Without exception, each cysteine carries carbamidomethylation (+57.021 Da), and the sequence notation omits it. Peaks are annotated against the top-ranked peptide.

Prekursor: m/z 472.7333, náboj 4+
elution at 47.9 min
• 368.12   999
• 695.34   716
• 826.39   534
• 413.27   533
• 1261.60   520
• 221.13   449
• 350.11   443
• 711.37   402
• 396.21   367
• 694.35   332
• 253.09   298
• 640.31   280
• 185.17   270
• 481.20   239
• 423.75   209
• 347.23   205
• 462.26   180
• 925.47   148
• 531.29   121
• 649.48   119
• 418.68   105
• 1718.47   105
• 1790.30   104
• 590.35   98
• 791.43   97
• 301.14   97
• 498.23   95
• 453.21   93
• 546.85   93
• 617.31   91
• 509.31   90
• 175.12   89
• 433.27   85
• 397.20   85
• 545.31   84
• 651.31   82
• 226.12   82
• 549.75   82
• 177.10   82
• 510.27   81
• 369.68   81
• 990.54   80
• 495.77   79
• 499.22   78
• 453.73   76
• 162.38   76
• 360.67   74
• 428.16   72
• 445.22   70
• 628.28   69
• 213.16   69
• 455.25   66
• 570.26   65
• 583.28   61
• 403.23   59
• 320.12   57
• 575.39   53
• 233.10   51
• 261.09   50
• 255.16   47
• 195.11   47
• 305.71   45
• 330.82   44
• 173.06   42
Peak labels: b3 368.12; y11-18 1261.60; b3-18 350.11; y7^2+ 396.21; b2 253.09; y11^2+ 640.31; b4 481.20; y3 347.23; y4 462.26; y5 590.35; y7 791.43; a4 453.21; y9^2+ 510.27; b6^2+ 369.68; y8^2+ 453.73; b6-18^2+ 360.67; y8-17^2+ 445.22; internal-EM-28 233.10; internal-EM 261.09
Peptide call: HDDLKEMLDSNKDSLK
Conf.: 99%
Mods: none; Elemental formula: C78H130N22O30S; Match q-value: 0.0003; Precursor neutral mass: 1886.904 Da; Order not fixed by the main ion series: H1-D2, S10-N11, S14-K16

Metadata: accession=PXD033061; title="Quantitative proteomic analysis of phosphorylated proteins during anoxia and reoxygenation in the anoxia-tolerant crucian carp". The analysed material came from Carassius carassius. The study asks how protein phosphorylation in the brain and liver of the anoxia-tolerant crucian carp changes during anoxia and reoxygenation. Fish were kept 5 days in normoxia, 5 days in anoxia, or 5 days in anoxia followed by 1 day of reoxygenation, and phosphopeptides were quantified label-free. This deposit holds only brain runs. Experimental condition: material: brain; extract: phosphopeptides (TiO2 enrichment). Protease used: trypsin. Data acquired on Q Exactive.